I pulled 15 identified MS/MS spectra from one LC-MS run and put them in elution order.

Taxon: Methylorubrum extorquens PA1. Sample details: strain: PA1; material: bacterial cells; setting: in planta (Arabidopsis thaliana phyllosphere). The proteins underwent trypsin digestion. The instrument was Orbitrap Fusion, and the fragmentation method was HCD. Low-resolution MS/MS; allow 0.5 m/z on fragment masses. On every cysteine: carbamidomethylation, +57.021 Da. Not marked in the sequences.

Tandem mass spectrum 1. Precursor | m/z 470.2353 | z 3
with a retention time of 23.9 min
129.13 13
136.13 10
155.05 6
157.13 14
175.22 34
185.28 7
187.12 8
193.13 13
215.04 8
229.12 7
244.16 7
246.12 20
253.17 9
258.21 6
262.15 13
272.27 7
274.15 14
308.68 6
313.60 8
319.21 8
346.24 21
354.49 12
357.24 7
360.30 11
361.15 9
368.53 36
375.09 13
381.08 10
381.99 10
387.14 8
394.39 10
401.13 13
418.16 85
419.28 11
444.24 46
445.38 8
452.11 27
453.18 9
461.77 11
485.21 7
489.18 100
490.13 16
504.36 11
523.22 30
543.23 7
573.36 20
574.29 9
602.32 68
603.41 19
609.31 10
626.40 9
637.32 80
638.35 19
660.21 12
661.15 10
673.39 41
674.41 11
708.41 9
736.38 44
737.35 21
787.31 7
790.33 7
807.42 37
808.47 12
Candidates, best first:
1. DHQAANVALAGGER, 0.99
Ions assigned: 175.22 y1, 361.15 y3, 418.16 y4, 489.18 y5, 602.32 y6, 673.39 y7, 253.17 b2, 381.08 b3, 452.11 b4, 523.22 b5, 262.15 b5 2+, 637.32 b6, 319.21 b6 2+, 736.38 b7, 368.53 b7 2+, 807.42 b8, 157.13 y1-H2O, 790.33 b8-NH3, 419.28 y4 M+1, 453.18 b4 M+1, 490.13 y5 M+1, 603.41 y6 M+1, 638.35 b6 M+1, 674.41 y7 M+1, 737.35 b7 M+1, 808.47 b8 M+1

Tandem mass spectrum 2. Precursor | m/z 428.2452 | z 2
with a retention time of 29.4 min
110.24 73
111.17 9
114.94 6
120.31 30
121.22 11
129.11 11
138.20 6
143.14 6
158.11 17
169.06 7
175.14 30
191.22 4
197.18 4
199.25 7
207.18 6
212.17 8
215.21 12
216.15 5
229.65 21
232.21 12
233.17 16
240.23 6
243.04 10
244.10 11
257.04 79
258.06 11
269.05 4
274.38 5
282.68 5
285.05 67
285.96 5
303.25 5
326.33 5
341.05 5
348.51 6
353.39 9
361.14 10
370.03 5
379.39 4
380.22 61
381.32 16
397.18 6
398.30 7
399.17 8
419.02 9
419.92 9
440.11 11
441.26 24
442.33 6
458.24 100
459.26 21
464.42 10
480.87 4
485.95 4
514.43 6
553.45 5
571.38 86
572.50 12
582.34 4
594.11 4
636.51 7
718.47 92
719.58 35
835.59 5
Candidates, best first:
1. HFLPSVR, 0.99
Ions assigned: 175.14 y1, 361.14 y3, 458.24 y4, 229.65 y4 2+, 571.38 y5, 718.47 y6, 285.05 b2, 398.30 b3, 582.34 b5, 158.11 y1-NH3, 441.26 y4-NH3, 553.45 y5-H2O, 380.22 b3-H2O, 257.04 a2, 381.32 b3-H2O M+1, 442.33 y4-NH3 M+1, 459.26 y4 M+1, 572.50 y5 M+1, 719.58 y6 M+1

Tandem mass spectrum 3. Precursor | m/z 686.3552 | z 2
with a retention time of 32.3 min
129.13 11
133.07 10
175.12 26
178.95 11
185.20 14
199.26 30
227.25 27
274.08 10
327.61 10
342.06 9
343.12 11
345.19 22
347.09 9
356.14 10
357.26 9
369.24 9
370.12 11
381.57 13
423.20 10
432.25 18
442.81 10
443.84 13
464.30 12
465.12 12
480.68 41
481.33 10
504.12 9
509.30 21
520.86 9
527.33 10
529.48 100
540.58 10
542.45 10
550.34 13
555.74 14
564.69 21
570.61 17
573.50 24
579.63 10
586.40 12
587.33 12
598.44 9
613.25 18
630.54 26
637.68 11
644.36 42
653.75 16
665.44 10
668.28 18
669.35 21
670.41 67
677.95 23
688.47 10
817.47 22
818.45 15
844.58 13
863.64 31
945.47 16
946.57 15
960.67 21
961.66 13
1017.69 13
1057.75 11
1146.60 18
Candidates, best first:
1. LLEAQGFHETAR, 0.98
Ions assigned: 175.12 y1, 347.09 y3, 613.25 y5, 817.47 y7, 945.47 y8, 573.50 y10 2+, 227.25 b2, 356.14 b3, 199.26 a2, 527.33 a5

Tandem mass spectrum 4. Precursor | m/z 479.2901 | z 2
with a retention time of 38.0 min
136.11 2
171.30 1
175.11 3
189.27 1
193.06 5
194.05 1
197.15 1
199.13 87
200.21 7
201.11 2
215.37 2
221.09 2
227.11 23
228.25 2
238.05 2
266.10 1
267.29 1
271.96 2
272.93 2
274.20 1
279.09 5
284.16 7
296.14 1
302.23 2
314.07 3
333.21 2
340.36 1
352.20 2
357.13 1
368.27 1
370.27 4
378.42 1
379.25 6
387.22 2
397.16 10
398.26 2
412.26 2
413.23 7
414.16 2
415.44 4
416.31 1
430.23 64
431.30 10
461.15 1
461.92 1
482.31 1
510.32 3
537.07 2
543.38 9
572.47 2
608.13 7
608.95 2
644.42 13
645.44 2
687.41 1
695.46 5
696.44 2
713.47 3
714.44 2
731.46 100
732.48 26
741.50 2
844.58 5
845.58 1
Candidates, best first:
1. IISTIPTGR, 0.99
Ions assigned: 175.11 y1, 430.23 y4, 543.38 y5, 644.42 y6, 731.46 y7, 844.58 y8, 227.11 b2, 415.44 b4, 413.23 y4-NH3, 713.47 y7-H2O, 397.16 b4-H2O, 510.32 b5-H2O, 199.13 a2, 398.26 b4-H2O M+1, 414.16 y4-NH3 M+1, 416.31 b4 M+1, 431.30 y4 M+1, 645.44 y6 M+1, 732.48 y7 M+1, 845.58 y8 M+1

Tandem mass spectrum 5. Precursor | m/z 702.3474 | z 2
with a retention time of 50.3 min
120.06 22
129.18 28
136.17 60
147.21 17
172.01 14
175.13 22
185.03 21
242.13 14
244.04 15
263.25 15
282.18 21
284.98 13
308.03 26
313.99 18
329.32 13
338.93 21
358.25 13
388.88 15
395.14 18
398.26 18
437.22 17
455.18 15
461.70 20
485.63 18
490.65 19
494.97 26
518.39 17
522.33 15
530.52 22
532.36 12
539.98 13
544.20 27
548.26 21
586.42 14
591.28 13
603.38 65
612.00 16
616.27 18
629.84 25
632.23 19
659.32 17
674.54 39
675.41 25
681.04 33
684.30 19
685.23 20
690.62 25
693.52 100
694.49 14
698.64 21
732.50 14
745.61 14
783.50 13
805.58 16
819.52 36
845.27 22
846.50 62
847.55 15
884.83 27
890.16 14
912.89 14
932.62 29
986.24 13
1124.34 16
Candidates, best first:
1. SGYSYTAAPM(ox)IVK, 0.99
Ions assigned: 147.21 y1, 603.38 y5, 674.54 y6, 745.61 y7, 846.50 y8, 308.03 b3, 395.14 b4, 659.32 b6, 129.18 y1-H2O, 586.42 y5-NH3, 693.52 p-H2O 2+, 136.17 immonium Y, 847.55 y8 M+1

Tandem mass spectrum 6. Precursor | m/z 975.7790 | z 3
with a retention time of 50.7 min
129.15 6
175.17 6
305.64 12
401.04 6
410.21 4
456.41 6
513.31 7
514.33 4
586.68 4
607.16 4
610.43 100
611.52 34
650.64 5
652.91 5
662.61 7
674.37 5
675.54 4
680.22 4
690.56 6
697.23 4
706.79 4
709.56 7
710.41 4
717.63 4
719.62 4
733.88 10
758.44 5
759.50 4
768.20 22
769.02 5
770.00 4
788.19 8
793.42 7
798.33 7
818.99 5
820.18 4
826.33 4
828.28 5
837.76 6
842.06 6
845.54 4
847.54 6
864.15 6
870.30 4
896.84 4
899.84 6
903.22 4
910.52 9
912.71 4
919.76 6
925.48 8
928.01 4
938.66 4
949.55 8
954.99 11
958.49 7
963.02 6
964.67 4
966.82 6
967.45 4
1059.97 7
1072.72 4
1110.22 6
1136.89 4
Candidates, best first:
1. VKLDDSADDDDDSPGGPNM(ox)QQVPPQLR, 0.90
Ions assigned: 175.17 y1, 513.31 y4, 610.43 y5, 305.64 y5 2+, 709.56 y6, 719.62 y13 2+, 768.20 y14 2+, 456.41 b4, 611.52 y5 M+1, 710.41 y6 M+1

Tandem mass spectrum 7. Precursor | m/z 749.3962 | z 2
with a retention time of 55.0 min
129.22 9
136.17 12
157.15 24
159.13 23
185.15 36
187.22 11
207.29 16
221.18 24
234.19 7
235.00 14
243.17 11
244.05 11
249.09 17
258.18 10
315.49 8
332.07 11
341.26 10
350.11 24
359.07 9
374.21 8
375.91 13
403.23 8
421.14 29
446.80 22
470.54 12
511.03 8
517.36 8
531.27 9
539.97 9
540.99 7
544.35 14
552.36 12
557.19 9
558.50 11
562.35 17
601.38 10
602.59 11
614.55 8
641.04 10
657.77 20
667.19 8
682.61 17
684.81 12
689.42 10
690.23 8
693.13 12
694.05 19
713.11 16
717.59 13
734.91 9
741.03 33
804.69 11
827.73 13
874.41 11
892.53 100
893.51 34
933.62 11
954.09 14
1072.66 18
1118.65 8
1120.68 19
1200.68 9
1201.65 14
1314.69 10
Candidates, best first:
1. IALEDEYFIEKK, 0.90
Ions assigned: 517.36 y4, 1200.68 y9, 693.13 y11 2+, 185.15 b2, 258.18 y2-NH3, 157.15 a2, 136.17 immonium Y

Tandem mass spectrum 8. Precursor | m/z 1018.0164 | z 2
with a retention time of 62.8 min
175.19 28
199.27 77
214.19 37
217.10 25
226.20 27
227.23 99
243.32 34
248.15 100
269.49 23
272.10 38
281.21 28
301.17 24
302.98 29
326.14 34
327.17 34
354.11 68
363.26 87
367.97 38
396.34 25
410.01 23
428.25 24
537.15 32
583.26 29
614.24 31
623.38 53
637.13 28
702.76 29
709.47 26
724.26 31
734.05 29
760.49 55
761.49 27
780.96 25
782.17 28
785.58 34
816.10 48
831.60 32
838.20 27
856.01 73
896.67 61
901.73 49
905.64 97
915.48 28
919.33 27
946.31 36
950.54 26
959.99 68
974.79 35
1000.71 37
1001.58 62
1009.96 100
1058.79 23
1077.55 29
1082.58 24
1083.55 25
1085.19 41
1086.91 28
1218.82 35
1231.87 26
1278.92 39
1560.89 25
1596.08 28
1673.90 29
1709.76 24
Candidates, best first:
1. ILVNTSETTNMAHFIDTK, 0.99
Ions assigned: 248.15 y2, 363.26 y3, 623.38 y5, 760.49 y6, 831.60 y7, 1709.76 y15, 227.23 b2, 199.27 a2, 761.49 y6 M+1

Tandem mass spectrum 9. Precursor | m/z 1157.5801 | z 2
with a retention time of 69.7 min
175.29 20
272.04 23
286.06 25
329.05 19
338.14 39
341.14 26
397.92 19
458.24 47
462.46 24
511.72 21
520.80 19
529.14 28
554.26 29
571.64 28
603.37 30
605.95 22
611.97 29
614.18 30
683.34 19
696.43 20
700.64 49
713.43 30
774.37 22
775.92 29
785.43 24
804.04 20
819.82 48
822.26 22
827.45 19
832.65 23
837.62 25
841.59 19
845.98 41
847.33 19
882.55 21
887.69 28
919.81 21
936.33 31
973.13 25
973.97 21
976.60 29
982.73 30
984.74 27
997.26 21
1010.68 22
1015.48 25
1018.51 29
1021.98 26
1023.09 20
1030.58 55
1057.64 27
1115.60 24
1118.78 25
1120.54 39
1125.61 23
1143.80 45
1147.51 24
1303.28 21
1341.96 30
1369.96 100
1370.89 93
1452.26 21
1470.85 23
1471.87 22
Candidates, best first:
1. AAAEDAALMTPVTVELQQHYR, 0.90
Ions assigned: 175.29 y1, 338.14 y2, 603.37 y4, 1369.96 y11, 458.24 b5, 529.14 b6, 713.43 b8, 827.45 y6-NH3 or b9-NH3, 1470.85 y12 or b15, 1370.89 y11 M+1

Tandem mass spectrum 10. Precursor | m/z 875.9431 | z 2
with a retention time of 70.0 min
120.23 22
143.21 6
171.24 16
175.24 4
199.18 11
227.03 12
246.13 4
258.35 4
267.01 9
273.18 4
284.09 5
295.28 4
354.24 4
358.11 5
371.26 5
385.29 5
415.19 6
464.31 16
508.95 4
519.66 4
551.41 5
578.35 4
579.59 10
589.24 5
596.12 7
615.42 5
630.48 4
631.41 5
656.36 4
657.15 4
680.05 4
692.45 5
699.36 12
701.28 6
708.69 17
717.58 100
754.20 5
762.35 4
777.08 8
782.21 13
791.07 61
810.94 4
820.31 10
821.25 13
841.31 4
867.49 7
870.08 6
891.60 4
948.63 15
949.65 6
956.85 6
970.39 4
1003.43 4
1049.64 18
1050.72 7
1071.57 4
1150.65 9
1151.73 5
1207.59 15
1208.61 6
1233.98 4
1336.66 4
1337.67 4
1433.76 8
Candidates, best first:
1. AVFPEGTTGAQIDAFAR, 0.99
Ions assigned: 175.24 y1, 246.13 y2, 464.31 y4, 579.59 y5, 692.45 y6, 820.31 y7, 891.60 y8, 948.63 y9, 1049.64 y10, 1150.65 y11, 1207.59 y12, 1336.66 y13, 1433.76 y14, 717.58 y14 2+, 791.07 y15 2+, 171.24 b2, 415.19 b4, 708.69 y14-H2O 2+, 782.21 y15-H2O 2+, 143.21 a2, 120.23 immonium F, 949.65 y9 M+1, 1050.72 y10 M+1, 1151.73 y11 M+1, 1208.61 y12 M+1

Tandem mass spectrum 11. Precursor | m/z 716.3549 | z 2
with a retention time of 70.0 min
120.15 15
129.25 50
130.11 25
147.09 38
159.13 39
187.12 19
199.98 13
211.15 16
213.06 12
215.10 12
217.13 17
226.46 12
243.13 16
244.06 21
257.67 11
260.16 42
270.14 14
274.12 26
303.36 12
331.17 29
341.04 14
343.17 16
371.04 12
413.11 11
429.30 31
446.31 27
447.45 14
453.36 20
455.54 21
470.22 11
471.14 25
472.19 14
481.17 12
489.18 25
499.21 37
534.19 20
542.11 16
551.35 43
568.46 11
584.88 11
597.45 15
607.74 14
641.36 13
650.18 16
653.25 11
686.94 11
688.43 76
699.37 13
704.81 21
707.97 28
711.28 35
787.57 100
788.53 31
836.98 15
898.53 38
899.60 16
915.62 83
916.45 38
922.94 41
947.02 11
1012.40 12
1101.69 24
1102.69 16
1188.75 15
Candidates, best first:
1. AGDSWQVNQWLK, 0.99
Ions assigned: 147.09 y1, 260.16 y2, 446.31 y3, 688.43 y5, 787.57 y6, 915.62 y7, 1101.69 y8, 551.35 y8 2+, 1188.75 y9, 244.06 b3, 331.17 b4, 243.13 y2-NH3, 499.21 b5-H2O, 489.18 a5, 129.25 b2 or y1-H2O, 159.13 immonium W, 788.53 y6 M+1, 916.45 y7 M+1, 1102.69 y8 M+1

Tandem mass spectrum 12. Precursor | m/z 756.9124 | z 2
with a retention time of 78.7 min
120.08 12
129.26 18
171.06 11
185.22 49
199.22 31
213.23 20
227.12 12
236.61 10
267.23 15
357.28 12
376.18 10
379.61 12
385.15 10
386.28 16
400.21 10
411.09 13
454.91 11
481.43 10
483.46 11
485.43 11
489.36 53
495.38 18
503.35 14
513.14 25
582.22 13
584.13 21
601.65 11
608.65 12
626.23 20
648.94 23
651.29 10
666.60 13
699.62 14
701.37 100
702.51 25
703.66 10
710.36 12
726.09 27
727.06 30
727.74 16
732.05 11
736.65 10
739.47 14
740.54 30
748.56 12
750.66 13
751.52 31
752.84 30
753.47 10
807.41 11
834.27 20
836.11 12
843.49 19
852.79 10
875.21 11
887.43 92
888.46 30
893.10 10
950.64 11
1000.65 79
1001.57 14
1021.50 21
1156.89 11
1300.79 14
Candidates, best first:
1. LVGSGVIWPDLGGSR, 0.99
Ions assigned: 376.18 y4, 489.36 y5, 701.37 y7, 887.43 y8, 1000.65 y9, 1300.79 y13, 213.23 b2, 357.28 b4, 513.14 b6, 626.23 b7, 495.38 b6-H2O, 185.22 a2, 386.28 a5, 485.43 a6, 702.51 y7 M+1, 888.46 y8 M+1, 1001.57 y9 M+1

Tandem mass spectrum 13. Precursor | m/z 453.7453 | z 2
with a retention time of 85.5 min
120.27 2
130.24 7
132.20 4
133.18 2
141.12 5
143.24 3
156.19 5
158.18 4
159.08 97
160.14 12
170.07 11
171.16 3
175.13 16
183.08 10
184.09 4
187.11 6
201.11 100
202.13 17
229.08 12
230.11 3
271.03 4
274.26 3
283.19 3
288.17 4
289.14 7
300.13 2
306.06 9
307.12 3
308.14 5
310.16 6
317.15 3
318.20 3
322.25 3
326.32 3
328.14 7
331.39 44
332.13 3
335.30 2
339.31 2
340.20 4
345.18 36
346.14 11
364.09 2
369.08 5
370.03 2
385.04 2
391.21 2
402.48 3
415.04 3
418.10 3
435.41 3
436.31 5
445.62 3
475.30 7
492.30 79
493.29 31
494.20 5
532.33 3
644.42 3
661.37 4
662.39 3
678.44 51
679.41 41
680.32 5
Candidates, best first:
1. DLWFGLR, 0.99
Ions assigned: 175.13 y1, 288.17 y2, 345.18 y3, 492.30 y4, 678.44 y5, 229.08 b2, 475.30 y4-NH3, 661.37 y5-NH3, 201.11 a2, 159.08 immonium W, 493.29 y4 M+1

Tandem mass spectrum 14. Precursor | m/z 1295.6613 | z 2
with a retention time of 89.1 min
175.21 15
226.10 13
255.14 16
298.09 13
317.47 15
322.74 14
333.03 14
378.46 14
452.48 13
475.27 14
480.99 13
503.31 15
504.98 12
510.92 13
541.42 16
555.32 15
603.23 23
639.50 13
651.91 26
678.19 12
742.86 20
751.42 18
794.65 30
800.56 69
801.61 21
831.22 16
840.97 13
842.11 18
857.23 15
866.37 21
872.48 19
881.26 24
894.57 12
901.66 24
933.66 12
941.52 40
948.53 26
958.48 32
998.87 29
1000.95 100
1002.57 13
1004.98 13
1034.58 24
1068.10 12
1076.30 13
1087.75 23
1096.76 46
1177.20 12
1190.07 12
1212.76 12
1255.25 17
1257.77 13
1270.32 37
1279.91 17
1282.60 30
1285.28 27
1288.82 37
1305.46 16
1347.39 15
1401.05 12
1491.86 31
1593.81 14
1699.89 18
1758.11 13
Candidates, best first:
1. LLSEAATENAVFTADVGTPTVWAAR, 0.90
Ions assigned: 175.21 y1, 317.47 y3, 503.31 y4, 800.56 y7, 901.66 y8, 958.48 y9, 1491.86 y14, 941.52 y9-NH3, 801.61 y7 M+1

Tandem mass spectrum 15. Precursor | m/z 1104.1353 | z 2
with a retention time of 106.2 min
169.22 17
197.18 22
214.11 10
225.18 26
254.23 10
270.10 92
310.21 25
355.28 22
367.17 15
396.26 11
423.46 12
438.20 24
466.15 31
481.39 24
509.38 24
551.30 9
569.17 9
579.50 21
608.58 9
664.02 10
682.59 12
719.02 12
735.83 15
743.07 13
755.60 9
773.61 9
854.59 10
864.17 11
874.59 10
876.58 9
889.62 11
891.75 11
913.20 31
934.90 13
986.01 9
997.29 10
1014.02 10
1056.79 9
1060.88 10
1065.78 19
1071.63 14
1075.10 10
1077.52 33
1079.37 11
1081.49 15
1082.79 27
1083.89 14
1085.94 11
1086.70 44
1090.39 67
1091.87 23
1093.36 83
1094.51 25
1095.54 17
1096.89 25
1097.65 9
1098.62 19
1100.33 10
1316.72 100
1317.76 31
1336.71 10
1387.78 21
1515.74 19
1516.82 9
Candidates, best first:
1. IGVIPVIGAAPVFVANGEGWLK, 0.90
Ions assigned: 874.59 y8, 1316.72 y12, 1387.78 y13, 1515.74 y15, 913.20 y18 2+, 270.10 b3, 579.50 b6, 891.75 b10, 355.28 a4, 551.30 a6, 1317.76 y12 M+1, 1516.82 y15 M+1